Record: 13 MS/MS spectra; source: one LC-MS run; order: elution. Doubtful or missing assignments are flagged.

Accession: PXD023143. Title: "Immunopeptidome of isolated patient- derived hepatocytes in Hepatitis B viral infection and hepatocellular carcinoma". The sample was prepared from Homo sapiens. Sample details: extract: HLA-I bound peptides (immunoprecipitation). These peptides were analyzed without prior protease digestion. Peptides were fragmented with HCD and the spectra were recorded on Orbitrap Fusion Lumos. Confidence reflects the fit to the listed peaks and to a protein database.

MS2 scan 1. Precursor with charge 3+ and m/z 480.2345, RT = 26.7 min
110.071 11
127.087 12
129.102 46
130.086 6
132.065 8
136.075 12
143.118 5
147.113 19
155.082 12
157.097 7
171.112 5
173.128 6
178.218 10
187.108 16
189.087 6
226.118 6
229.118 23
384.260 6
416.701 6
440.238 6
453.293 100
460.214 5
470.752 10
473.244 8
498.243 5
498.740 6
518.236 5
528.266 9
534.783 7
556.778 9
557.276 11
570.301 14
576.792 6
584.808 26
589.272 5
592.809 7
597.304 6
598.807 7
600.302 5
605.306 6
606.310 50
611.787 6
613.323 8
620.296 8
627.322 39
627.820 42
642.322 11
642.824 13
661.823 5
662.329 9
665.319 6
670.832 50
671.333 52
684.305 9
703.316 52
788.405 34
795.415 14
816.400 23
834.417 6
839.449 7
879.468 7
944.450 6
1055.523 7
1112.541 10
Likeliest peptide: not identified

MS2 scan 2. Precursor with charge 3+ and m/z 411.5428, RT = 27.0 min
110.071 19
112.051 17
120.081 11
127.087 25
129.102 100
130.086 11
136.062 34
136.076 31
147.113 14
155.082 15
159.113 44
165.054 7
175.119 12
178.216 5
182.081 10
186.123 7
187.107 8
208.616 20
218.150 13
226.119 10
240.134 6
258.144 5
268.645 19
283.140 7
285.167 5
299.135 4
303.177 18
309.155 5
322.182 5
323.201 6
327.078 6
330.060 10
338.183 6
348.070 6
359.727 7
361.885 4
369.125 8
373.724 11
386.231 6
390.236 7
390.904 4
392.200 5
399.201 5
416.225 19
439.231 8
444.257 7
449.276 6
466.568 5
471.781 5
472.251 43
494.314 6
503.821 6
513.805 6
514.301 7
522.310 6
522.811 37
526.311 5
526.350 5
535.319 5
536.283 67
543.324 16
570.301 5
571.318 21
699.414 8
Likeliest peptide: unassigned

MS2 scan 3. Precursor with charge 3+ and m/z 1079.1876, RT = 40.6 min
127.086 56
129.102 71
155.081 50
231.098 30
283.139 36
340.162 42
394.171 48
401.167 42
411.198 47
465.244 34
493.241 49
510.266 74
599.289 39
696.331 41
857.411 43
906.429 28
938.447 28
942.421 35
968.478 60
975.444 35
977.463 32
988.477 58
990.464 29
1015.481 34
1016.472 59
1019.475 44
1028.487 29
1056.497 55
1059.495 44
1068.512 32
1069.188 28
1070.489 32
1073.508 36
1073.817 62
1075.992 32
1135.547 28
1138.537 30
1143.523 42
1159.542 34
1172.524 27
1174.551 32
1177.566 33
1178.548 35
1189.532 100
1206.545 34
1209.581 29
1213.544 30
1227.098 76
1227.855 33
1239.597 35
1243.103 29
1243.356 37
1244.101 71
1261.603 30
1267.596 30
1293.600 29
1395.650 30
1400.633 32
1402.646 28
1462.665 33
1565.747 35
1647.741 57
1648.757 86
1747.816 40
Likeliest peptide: no reliable match

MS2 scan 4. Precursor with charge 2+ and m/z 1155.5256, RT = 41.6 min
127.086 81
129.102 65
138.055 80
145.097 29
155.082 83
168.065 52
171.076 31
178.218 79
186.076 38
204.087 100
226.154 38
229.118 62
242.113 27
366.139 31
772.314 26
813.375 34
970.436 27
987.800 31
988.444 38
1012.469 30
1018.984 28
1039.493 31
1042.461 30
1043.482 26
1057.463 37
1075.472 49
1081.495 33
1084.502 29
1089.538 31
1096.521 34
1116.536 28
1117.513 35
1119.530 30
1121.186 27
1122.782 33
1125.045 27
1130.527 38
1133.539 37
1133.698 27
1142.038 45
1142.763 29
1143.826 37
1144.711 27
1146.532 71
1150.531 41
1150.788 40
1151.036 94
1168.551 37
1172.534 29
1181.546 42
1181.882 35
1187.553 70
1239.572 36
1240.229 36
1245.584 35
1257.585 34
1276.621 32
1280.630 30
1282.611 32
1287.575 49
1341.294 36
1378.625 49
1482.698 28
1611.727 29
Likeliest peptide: not identified

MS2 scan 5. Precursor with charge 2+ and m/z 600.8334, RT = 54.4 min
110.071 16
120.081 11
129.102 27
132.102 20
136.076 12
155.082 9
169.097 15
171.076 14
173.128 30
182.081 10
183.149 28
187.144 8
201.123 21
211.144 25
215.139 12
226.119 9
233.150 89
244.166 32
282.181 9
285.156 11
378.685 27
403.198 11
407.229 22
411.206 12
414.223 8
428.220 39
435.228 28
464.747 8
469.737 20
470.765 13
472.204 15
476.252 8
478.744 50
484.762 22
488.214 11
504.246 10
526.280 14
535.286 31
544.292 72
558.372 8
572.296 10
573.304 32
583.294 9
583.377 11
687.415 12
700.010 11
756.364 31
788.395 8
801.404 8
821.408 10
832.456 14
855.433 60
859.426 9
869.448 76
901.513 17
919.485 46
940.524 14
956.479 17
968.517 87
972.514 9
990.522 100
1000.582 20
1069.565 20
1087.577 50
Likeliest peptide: LPASGRSAEVTL, confident
Ion assignments: 132.102 (y1 +L) | 233.150 (y2 +T) | 832.456 (y8) | 919.485 (y9 +S) | 990.522 (y10 +A) | 1087.577 (y11 +P) | 544.292 (y11++) | 211.144 (b2 +LP) | 282.181 (b3 +A) | 869.448 (b9) | 435.228 (b9++) | 968.517 (b10 +V) | 484.762 (b10++) | 1069.565 (b11 +T) | 535.286 (b11++) | 215.139 (y2-H2O) | 972.514 (y10-H2O) | 476.252 (b10-NH3++) | 526.280 (b11-H2O++) | 183.149 (a2) | 940.524 (a10) | 169.097 (int. PA) | 173.128 (int. VT-CO) | 201.123 (int. VT)

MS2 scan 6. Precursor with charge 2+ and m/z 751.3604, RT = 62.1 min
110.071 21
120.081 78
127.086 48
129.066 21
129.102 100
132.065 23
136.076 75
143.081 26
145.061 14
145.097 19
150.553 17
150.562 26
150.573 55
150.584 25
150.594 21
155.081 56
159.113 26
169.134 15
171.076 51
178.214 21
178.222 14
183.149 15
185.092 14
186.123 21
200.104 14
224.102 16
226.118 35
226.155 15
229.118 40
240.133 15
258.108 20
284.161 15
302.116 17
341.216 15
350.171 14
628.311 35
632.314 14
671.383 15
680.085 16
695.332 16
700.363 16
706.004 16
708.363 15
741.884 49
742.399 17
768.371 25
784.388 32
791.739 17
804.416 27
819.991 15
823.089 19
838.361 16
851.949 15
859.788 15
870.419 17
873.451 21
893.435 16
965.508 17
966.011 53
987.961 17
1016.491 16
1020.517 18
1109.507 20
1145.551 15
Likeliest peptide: no confident match

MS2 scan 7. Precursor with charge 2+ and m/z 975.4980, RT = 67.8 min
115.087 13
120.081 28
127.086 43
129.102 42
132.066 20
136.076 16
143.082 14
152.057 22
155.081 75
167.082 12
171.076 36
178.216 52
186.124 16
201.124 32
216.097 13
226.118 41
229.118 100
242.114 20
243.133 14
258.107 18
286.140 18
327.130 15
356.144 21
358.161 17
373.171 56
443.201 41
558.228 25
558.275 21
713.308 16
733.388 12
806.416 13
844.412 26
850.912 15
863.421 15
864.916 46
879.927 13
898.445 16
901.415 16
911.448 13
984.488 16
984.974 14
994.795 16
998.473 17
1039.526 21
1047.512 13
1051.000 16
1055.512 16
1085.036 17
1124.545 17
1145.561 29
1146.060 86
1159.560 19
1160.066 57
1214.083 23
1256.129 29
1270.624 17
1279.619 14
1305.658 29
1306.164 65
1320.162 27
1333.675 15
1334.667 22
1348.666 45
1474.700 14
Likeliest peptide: not identified

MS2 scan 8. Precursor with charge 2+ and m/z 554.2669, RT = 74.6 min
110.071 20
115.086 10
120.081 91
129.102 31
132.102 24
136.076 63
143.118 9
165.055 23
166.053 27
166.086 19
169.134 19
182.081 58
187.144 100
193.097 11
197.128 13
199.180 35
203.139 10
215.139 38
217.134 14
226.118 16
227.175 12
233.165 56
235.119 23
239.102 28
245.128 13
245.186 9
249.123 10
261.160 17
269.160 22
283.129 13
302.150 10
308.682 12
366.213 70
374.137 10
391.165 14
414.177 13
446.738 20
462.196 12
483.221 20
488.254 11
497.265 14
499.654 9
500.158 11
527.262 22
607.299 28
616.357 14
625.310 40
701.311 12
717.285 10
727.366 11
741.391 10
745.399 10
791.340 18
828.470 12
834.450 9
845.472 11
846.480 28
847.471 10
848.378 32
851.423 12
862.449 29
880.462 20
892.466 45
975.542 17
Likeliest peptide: HPFGSVPFGY, probable
Ion assignments: 182.081 (y1 +Y) | 239.102 (y2 +G) | 483.221 (y4 +PF) | 235.119 (b2 +HP) | 625.310 (b6) | 607.299 (b6-H2O) | 851.423 (b8-H2O) | 302.150 (int. PFG) | 110.071 (H immonium) | 120.081 (F immonium) | 136.076 (Y immonium)

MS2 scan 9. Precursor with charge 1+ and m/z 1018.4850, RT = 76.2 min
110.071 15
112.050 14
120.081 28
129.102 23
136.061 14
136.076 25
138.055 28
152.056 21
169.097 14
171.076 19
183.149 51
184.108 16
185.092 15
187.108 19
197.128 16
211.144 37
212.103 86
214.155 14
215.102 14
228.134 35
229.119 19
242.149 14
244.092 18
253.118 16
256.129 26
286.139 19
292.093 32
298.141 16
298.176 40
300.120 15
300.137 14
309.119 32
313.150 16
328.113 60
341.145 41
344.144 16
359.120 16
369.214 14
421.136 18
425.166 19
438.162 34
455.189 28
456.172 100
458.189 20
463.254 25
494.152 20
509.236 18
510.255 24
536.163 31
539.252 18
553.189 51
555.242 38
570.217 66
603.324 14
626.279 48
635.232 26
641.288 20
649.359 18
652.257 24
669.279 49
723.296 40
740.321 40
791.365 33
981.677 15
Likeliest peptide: NPNEDVAIF, probable
Ion assignments: 212.103 (b2 +NP) | 455.189 (b4 +NE) | 570.217 (b5 +D) | 669.279 (b6 +V) | 740.321 (b7 +A) | 438.162 (b4-NH3) | 553.189 (b5-NH3) | 652.257 (b6-NH3) | 723.296 (b7-NH3) | 184.108 (a2) | 641.288 (a6) | 286.139 (int. DVA) | 341.145 (int. PNE) | 344.144 (int. EDV) | 359.120 (int. NED) | 456.172 (int. PNED) | 458.189 (int. NEDV) | 555.242 (int. PNEDV) | 626.279 (int. PNEDVA) | 120.081 (F immonium)

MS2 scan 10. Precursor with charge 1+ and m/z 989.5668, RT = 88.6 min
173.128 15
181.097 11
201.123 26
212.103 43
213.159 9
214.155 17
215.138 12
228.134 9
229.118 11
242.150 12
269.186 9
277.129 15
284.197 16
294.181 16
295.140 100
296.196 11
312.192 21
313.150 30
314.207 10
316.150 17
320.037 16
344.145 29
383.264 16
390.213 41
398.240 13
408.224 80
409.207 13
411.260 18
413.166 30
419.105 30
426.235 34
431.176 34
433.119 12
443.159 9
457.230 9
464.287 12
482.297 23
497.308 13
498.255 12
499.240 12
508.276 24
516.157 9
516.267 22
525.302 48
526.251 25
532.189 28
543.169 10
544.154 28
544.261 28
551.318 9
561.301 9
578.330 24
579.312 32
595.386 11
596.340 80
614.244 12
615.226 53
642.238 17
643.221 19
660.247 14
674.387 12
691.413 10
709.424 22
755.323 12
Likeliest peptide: NPTIVALVY, probable
Ion assignments: 212.103 (b2 +NP) | 313.150 (b3 +T) | 426.235 (b4 +I) | 525.302 (b5 +V) | 596.340 (b6 +A) | 709.424 (b7 +L) | 408.224 (b4-H2O) | 409.207 (b4-NH3) | 508.276 (b5-NH3) | 578.330 (b6-H2O) | 579.312 (b6-NH3) | 691.413 (b7-H2O) | 398.240 (a4) | 497.308 (a5) | 284.197 (int. IVA) | 294.181 (int. PTI-H2O) | 296.196 (int. TIV-H2O) | 312.192 (int. PTI) | 314.207 (int. TIV) | 383.264 (int. VALV) | 411.260 (int. PTIV) | 482.297 (int. PTIVA)

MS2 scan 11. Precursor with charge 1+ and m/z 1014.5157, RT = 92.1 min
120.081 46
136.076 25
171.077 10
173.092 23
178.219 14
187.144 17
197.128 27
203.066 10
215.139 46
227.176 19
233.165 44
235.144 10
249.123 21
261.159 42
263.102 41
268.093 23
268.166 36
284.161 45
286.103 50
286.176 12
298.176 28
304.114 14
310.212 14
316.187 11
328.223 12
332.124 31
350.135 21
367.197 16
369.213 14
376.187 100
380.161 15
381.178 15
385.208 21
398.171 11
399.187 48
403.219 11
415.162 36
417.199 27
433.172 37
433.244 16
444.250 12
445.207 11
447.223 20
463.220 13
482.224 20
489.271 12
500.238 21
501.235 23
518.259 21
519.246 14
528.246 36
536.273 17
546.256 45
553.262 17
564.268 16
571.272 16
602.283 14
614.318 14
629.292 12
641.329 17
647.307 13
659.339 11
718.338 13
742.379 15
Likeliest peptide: LFDSTLTAF, probable
Ion assignments: 261.159 (b2 +LF) | 376.187 (b3 +D) | 463.220 (b4 +S) | 564.268 (b5 +T) | 433.244 (y4-H2O) | 445.207 (b4-H2O) | 546.256 (b5-H2O) | 659.339 (b6-H2O) | 233.165 (a2) | 536.273 (a5) | 268.166 (int. LTA-H2O) | 286.103 (int. DST-H2O) | 286.176 (int. LTA) | 298.176 (int. TLT-H2O) | 304.114 (int. DST) | 316.187 (int. TLT) | 332.124 (int. FDS-H2O) | 350.135 (int. FDS) | 403.219 (int. STLT) | 417.199 (int. DSTL) | 120.081 (F immonium)

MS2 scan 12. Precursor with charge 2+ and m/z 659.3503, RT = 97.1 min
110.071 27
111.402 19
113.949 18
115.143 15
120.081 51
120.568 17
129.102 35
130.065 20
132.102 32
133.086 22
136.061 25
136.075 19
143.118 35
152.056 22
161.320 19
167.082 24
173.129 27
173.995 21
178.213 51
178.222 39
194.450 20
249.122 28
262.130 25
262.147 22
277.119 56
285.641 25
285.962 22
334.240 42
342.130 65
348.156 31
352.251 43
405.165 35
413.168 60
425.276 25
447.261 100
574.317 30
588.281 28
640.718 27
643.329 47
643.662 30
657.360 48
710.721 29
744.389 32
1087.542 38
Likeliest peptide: FEALLTPEDAVL, probable
Ion assignments: 132.102 (y1 +L) | 643.329 (y6) | 744.389 (y7 +T) | 277.119 (b2 +FE) | 348.156 (b3 +A) | 574.317 (b5 +LL) | 1087.542 (b10) | 657.360 (b6-H2O) | 249.122 (a2) | 342.130 (int. PED) | 413.168 (int. PEDA) | 425.276 (int. LLTP) | 120.081 (F immonium)

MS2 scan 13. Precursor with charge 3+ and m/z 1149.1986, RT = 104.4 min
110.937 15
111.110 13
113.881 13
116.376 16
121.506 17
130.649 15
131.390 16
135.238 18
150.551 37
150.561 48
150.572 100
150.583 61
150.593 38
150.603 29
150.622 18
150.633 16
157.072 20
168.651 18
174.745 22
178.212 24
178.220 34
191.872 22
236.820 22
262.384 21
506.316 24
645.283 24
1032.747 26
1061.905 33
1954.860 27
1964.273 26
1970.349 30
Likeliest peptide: no confident match